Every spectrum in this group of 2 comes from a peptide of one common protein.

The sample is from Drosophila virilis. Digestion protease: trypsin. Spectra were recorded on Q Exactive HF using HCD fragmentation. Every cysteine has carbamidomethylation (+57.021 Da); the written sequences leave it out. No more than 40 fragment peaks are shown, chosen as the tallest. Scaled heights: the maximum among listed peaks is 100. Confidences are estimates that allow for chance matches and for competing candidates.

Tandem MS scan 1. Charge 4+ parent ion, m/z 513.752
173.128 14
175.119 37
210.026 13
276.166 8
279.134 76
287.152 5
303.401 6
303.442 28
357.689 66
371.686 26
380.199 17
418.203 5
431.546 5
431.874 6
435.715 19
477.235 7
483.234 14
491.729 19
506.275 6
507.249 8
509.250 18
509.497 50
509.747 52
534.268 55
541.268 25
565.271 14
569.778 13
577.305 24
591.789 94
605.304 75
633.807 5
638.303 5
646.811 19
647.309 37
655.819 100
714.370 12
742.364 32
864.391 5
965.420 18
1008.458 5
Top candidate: FRTEAHQTVTCRFNER
ID confidence: 99%
Labelled peaks: y1 at 175.119, y3 at 418.203, y4 at 565.271, y7 2+ at 491.729, y8 2+ at 541.268, y9 2+ at 591.789, y10 2+ at 655.819, y11 3+ at 483.234, b4 at 534.268, b5 at 605.304, b6 at 742.364, b6 2+ at 371.686, b7 2+ at 435.715, y7-NH3 at 965.420, y10-H2O 2+ at 646.811, y10-NH3 2+ at 647.309, b2-NH3 at 287.152, b8-H2O 2+ at 477.235, a4 at 506.275, a6 at 714.370, prec-H2O 4+ at 509.250, prec-NH3 4+ at 509.497, prec-NH3 4+ M+1 at 509.747

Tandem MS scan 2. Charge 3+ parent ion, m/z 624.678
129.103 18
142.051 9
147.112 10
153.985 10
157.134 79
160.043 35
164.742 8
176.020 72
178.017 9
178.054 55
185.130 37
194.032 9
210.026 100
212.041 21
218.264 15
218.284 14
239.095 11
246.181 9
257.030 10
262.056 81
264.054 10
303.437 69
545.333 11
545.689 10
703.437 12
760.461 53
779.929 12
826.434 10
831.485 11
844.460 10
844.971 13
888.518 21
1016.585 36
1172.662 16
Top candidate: ALESNGKGVGAGAGSGLLSVK
ID confidence: 99%
Labelled peaks: y1 at 147.112, y2 at 246.181, y7 at 703.437, y8 at 760.461, y9 at 831.485, y10 at 888.518, y12 at 1016.585, y14 at 1172.662, y18 2+ at 779.929, y19 2+ at 844.460, b2 at 185.130, y1-H2O at 129.103, a2 at 157.134

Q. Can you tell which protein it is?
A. RNA cytidine acetyltransferase (Dvir\GJ15181, B4MD85).

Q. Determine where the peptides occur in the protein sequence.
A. FRTEAHQTVTCRFNER (168-183), ALESNGKGVGAGAGSGLLSVK (951-971).

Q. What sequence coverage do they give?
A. Coverage by residue: 37 of 1010 (4%).